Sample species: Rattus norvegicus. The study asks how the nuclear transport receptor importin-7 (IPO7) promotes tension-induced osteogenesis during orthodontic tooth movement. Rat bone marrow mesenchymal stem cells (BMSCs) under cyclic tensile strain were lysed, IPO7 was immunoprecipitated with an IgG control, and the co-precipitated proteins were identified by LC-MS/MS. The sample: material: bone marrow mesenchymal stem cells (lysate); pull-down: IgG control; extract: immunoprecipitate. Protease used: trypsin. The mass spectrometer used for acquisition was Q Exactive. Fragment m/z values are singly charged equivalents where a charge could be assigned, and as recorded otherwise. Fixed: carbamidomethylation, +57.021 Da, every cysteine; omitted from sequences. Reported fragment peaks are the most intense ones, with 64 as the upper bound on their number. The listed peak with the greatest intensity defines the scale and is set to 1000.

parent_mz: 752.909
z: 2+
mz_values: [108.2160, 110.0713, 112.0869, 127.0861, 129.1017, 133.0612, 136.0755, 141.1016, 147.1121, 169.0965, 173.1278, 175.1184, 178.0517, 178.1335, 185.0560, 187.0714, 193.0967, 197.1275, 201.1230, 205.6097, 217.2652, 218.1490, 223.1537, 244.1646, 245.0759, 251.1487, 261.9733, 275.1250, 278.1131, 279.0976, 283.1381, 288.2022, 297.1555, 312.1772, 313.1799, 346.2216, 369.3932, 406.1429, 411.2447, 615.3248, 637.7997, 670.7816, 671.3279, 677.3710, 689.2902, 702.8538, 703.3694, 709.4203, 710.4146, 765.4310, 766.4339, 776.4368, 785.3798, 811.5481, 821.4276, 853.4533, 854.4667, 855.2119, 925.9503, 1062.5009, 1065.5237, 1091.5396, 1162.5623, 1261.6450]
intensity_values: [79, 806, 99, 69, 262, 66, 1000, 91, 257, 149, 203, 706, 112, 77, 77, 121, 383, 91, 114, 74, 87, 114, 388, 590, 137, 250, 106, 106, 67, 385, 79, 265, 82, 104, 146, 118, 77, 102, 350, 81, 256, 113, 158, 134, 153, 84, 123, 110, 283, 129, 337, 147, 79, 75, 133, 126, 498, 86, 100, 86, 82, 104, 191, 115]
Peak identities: 110.0713 -> imm H, 129.1017 -> y1-18, 147.1121 -> y1, 223.1537 -> a2, 244.1646 -> y2, 251.1487 -> b2, 346.2216 -> b3-18, 677.3710 -> b6, 776.4368 -> b7, 1091.5396 -> b10, 1261.6450 -> b12
Best hit: HLLNQAVGEEAVPK (0.99)
Modified residues: none; Chemical formula: C66H109N19O21; Explained intensity: 26%; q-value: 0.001; Source protein: Nuclear speckle splicing regulatory protein 1 (Nsrp1, Q4FZU3); Protein positions: 185-198; Organism: Rattus norvegicus; Residues the ladder does not order: H1-L2, L3-A6, G8-E10, A11-V12